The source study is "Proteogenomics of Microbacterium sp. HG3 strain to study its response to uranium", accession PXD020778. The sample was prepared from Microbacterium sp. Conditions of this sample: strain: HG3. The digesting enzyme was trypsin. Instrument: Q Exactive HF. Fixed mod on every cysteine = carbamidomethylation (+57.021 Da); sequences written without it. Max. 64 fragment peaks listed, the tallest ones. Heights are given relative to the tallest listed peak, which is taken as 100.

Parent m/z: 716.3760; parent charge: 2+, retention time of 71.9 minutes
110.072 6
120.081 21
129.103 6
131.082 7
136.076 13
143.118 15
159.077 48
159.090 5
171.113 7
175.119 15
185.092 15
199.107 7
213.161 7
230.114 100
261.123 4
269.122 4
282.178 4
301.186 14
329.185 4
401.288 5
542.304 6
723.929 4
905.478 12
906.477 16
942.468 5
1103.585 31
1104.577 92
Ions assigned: y1 = 175.119, y3 = 401.288, y7 = 905.478, y9 = 1103.585, b2 = 159.077, b3 = 230.114, b4 = 329.185, a2 = 131.082, a4 = 301.186, AV-CO internal = 143.118, AV internal = 171.113, PT internal = 199.107, PY internal = 261.123, imm. Y = 136.076
Top candidate: SAAVPTPYEDLLR (confidence 99%)
Modified residues: none
Elemental formula: C64H102N16O21
Monoisotopic mass: 1430.7405 Da
Error: -2.2 ppm
Explained intensity: 60%
Bond coverage: 6 of 12
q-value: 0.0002
Precursor neutral mass: 1430.737 Da
Order not shown by the fragments: S1-A2, P5-T6, P7-D10